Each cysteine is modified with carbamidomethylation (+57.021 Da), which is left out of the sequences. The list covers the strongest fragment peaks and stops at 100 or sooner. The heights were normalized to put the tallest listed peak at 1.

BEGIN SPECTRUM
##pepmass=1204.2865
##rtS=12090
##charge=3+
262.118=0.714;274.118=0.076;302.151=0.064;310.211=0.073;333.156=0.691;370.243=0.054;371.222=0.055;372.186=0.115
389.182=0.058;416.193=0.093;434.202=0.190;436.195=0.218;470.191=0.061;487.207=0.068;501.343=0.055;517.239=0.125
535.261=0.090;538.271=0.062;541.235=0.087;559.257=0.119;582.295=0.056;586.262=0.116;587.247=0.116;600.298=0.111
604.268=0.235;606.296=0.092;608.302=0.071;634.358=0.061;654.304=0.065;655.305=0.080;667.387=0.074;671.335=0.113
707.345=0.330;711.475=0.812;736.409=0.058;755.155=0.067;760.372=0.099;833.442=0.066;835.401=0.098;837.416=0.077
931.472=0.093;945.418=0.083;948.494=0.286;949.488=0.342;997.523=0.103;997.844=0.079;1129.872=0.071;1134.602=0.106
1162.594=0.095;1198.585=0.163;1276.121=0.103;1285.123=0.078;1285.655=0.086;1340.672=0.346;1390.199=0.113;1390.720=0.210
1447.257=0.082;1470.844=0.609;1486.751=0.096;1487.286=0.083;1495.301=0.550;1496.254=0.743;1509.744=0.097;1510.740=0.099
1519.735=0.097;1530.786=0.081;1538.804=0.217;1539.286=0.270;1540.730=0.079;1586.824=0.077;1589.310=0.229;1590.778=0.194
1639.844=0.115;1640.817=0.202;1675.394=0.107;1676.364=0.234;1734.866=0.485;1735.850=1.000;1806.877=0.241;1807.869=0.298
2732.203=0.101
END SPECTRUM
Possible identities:
- NFATTSPLVLQDSTFNTTSN(+0.98)GILSHHDPLLQIK (0.80)
- NFATTSPLVLQDSTFN(+0.98)TTSNGILSHHDPLLQIK (0.05)
The peaks do not settle the modification site.
From protein: Glutamine and serine-rich protein 1 (QSER1, Q2KHR3)
Location: 71-103
Protein's organism: Homo sapiens
Neutral mass: 3609.838 Da
Explained peaks (best match):
m/z 711.475: y6
m/z 262.118: b2
m/z 333.156: b3
m/z 1470.844: y13
m/z 1495.301: y27 2+
m/z 1340.672: y24 2+
m/z 604.268: b6-H2O
m/z 1589.310: y29 2+
m/z 1538.804: y28 2+
m/z 434.202: b4
m/z 1198.585: precursor-NH3 3+
m/z 517.239: b5-H2O
m/z 1639.844: y30 2+
m/z 1390.199: y25 2+
m/z 1675.394: y31 2+
m/z 1486.751: y27-NH3 2+
m/z 1162.594: y21 2+
m/z 931.472: b9
m/z 416.193: b4-H2O
m/z 535.261: b5
m/z 310.211: internal-PLV
m/z 487.207: internal-HHDP
m/z 371.222: y3-NH3
m/z 501.343: y4
m/z 370.243: y3-H2O
Likely also present: ISGNLDAPEGGFDAILQTAVCTR (2+, m/z 1203.10): b4 372.186, y3 436.195, b6 600.298, b7 671.335, y6 707.345, y7 835.401, y8 948.494

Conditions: The sample was obtained from Homo sapiens. Recorded for this sample: strain: LoVo. The proteins had been digested by trypsin. Precursor fragmentation: HCD.